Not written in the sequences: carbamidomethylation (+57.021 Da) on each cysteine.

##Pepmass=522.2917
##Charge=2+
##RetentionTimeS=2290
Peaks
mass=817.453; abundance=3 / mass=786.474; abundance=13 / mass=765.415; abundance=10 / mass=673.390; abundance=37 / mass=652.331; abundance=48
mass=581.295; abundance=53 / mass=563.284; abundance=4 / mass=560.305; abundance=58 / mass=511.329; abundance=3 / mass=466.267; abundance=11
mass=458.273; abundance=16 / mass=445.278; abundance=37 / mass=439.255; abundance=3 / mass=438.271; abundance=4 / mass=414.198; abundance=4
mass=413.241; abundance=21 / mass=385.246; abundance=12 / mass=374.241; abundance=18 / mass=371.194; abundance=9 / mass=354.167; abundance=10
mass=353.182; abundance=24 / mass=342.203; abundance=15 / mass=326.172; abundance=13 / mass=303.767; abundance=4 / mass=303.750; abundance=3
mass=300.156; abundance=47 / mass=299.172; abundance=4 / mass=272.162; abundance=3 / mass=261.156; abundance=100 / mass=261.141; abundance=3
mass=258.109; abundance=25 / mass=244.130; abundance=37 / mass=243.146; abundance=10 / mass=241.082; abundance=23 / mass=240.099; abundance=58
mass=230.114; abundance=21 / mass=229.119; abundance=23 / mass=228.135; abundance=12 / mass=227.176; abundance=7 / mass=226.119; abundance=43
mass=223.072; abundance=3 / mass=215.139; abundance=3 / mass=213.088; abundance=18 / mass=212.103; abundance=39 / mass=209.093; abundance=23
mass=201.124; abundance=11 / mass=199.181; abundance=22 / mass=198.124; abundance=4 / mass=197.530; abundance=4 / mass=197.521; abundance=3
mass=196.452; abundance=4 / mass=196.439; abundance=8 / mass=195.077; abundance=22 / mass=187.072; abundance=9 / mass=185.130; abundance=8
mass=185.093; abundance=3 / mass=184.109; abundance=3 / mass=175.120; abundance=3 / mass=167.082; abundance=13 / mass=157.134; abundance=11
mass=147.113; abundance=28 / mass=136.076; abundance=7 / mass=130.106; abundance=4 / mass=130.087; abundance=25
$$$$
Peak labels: 261.156 [y2+], 240.099 [b2-H2O+], 560.305 [y5+], 581.295 [b5-H2O+], 652.331 [b6-H2O+], 300.156 [internal-IDA], 673.390 [y6+], 445.278 [y4+], 244.130 [y2-NH3+], 147.113 [y1+], 130.087 [y1-NH3+], 258.109 [b2+], 353.182 [b3-H2O+], 241.082 [b2-NH3+], 229.119 [internal-ID], 199.181 [internal-II-CO], 230.114 [a2+], 413.241 [internal-IIDA], 374.241 [y3+], 342.203 [internal-IID], 786.474 [y7+], 228.135 [internal-IN], 466.267 [b4-H2O+], 157.134 [internal-AI-CO], 201.124 [internal-ID-CO], 765.415 [b7-H2O+], 354.167 [b3-NH3+], 243.146 [y2-H2O+], 371.194 [b3+], 187.072 [internal-DA], 185.130 [internal-AI], 227.176 [internal-II], 299.172 [internal-AIN], 414.198 [internal-DAIN]
Putative IDs:
- QEIIDAINK - 0.99
Modified residues: none; Error: +2.8 ppm; Intensity explained: 76%; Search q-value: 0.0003; Protein match: Collagen alpha-3(VI) chain (COL6A3, A0A5F5PTP6); Protein positions: 1806-1814; Taxon: Equus caballus; Neutral mass: 1042.569 Da; Order taken from the database: Q1-E2

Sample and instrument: The biological material was derived from Equus caballus. The sample: material: dental pulp of cheek tooth; extract: guanidine hydrochloride extract. The protein sample was treated with trypsin for digestion. The peptides were measured on Q Exactive HF.